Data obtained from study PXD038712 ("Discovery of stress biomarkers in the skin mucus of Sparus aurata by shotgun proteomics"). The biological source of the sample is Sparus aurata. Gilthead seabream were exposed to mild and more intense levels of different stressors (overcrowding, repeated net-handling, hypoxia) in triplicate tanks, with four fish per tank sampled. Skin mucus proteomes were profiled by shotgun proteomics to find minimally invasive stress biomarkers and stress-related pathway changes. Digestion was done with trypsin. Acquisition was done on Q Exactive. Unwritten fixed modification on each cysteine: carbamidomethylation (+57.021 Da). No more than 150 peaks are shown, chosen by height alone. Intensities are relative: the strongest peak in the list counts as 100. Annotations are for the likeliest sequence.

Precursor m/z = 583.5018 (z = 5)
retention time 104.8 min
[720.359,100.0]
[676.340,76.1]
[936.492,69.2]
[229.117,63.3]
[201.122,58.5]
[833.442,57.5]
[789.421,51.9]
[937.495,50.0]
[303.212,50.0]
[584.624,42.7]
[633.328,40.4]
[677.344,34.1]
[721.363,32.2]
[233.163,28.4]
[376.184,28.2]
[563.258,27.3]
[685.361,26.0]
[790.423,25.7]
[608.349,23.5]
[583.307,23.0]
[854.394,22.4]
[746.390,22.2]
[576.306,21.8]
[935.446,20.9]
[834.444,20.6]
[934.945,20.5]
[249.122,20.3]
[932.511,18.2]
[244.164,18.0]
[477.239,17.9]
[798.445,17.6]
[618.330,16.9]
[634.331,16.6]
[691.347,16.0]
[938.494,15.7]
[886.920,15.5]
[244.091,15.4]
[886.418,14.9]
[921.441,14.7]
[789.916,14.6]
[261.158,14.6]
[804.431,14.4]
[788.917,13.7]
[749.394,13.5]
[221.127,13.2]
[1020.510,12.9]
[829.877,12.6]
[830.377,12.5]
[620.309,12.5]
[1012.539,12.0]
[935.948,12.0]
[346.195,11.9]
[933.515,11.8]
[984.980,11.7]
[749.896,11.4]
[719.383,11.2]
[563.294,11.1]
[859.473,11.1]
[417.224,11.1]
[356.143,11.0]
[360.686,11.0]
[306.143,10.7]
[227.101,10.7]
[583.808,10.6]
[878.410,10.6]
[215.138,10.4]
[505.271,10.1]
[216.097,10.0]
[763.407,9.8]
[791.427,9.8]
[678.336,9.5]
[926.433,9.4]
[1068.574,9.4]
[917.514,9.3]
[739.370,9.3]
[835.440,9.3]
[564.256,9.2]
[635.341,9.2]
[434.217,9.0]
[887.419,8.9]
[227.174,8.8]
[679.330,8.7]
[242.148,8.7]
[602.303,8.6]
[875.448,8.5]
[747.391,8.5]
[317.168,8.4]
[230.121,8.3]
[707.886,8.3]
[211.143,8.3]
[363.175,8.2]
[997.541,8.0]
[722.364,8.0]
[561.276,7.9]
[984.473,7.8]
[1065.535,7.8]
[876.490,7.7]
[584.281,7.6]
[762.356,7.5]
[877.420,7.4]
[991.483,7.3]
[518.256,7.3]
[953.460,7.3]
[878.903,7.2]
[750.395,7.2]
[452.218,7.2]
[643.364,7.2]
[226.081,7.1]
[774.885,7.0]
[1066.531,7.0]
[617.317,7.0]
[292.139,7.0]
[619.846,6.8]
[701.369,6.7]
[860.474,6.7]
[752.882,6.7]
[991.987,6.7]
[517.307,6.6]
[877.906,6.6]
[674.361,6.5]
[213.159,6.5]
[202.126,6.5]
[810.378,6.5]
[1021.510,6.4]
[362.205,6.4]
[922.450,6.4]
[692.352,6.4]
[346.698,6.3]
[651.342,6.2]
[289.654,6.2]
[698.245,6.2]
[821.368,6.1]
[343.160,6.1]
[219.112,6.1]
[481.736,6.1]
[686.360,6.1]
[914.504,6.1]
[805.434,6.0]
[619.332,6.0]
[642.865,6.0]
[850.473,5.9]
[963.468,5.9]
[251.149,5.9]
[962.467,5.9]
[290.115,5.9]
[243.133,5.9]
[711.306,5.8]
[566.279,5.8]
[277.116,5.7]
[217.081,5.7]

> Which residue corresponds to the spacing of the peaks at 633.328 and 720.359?
The difference is 87.031, which corresponds to serine (S), residue mass 87.032.

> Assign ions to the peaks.
303.21: y2 +KR; 505.27: y4 +SD; 576.31: y5 +A; 633.33: y6 +G; 317.17: y6++; 720.36: y7 +S; 360.69: y7++; 833.44: y8 +L; 417.22: y8++; 932.51: y9 +V; 749.39: y14++; 651.34: y18+++; 211.14: b2 +LP; 620.31: b7; 719.38: b8 +V; 962.47: b10 +NE; 481.74: b10++; 886.42: b17++; 934.95: b18++ +P; 991.48: b19++ +I; 914.50: y9-H2O; 602.30: b7-H2O; 701.37: b8-H2O; 877.42: b17-H2O++; 877.91: b17-NH3++; 926.43: b18-NH3++; 216.10: internal-AGS; 292.14: internal-PGH; 343.16: internal-VNE; 356.14: internal-PEE; 363.18: internal-PGHA; 566.28: internal-PEEPI; 634.33: y6 isotope; 721.36: y7 isotope; 722.36: y7 2nd isotope; 749.90: y14++ isotope; 750.40: y14++ 2nd isotope; 834.44: y8 isotope; 835.44: y8 2nd isotope; 878.41: b17-NH3++ isotope; 886.92: b17++ isotope; 887.42: b17++ 2nd isotope; 933.52: y9 isotope; 935.45: b18++ isotope; 935.95: b18++ 2nd isotope; 963.47: b10 isotope; 991.99: b19++ isotope

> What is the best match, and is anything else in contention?
LPGHAGSVNEVAFHPEEPIVLSGASDKR, 0.99
Probably mixed in: RATLNELVDYVSTNR, charge 3, m/z 584.31; its peaks: 477.24: y4; 685.36: b6; 739.37: y6; 798.45: b7; 854.39: y7; 953.46: y8; 1012.54: b9